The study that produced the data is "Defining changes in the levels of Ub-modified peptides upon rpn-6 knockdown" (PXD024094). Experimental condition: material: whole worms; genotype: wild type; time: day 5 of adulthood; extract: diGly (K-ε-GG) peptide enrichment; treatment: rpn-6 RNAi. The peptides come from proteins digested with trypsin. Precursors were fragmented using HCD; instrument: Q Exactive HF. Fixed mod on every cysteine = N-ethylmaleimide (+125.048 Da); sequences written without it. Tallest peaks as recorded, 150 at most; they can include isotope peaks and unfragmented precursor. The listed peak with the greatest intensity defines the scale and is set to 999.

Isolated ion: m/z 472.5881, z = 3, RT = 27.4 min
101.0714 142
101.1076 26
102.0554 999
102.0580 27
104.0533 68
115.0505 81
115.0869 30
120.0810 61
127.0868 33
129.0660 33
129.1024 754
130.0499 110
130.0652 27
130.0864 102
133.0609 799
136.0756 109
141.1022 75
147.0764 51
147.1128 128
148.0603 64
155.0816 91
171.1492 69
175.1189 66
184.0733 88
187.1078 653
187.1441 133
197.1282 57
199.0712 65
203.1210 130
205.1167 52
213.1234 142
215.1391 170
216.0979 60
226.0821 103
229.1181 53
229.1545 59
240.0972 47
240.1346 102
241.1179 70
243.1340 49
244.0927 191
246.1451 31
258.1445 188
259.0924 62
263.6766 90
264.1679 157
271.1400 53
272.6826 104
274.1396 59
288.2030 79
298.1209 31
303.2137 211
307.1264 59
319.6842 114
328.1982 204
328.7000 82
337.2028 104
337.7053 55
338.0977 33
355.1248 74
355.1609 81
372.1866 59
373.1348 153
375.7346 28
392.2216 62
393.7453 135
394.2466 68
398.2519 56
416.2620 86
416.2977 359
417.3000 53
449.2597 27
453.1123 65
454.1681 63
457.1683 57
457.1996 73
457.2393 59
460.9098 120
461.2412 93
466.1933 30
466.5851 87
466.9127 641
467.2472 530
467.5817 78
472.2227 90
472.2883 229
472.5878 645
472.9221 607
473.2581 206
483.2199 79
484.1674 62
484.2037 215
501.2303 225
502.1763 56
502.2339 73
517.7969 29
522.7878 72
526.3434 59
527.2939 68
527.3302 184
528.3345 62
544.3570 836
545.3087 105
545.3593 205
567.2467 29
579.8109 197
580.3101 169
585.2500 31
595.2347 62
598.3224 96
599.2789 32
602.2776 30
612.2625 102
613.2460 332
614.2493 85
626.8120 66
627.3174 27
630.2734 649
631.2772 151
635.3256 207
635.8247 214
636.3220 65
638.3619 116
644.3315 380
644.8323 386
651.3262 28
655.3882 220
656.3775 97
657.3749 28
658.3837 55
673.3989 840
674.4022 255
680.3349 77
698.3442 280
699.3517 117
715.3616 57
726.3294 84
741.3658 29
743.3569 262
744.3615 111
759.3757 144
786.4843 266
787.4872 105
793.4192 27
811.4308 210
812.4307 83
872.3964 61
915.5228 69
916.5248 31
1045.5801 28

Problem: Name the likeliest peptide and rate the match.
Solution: KENEELEQIRK
How sure: 99%

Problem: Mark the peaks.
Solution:
ion	m/z
y1	147.11
y2	303.21
y3	416.30
y4	544.36
y4^2	272.68
y5	673.40
y5^2	337.20
y6	786.48
y6^2	393.75
y7	915.52
y8^2	522.79
y9^2	579.81
y10^2	644.33
b2	258.14
b3	372.19
b4	501.23
b5	630.27
b6	743.36
b7	872.40
b10^2	635.33
y1-H2O	129.10
y1-NH3	130.09
y4-H2O	526.34
y4-NH3	527.33
y4-NH3^2	264.17
y5-H2O	655.39
y5-NH3	656.38
y5-H2O^2	328.20
y7-H2O^2	449.26
b2-H2O	240.13
b2-NH3	241.12
b3-NH3	355.16
b4-H2O	483.22
b4-NH3	484.20
b5-H2O	612.26
b5-NH3	613.25
b5-NH3^2	307.13
b6-NH3	726.33
b10-NH3^2	626.81
a1	101.11
a5	602.28
a6	715.36
p-H2O^3	466.59
p-NH3^3	466.91
p^3	472.59
int EL-CO	215.14
int EN-CO	216.10
int EN-H2O	226.08
int EL	243.13
int EN	244.09
int EE	259.09
int ENE-H2O	355.12
int ENE	373.13
int QIR	398.25
int ENEE	502.18
int EQIR	527.29
immonium Q	101.07
immonium E	102.06
y5-H2O^2 M+1	328.70
y5^2 M+1	337.71
y6^2 M+1	394.25
y3 M+1	417.30
p-NH3^3 M+1	467.25
p-NH3^3 M+2	467.58
p^3 M+1	472.92
p^3 M+2	473.26
b4 M+1	502.23
y4-NH3 M+1	528.33
y4 M+1	545.36
y9^2 M+1	580.31
b5-NH3 M+1	614.25
b10-NH3^2 M+1	627.32
b5 M+1	631.28
b10^2 M+1	635.82
b10^2 M+2	636.32
y10^2 M+1	644.83
y5-NH3 M+1	657.37
y5 M+1	674.40
b6 M+1	744.36
y6 M+1	787.49
y7 M+1	916.52

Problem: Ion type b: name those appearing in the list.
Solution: b2, b3, b4, b5, b6, b7 and b10.

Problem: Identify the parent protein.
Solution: Troponin T (tnt-2, Q7Z072), residues 354 to 364.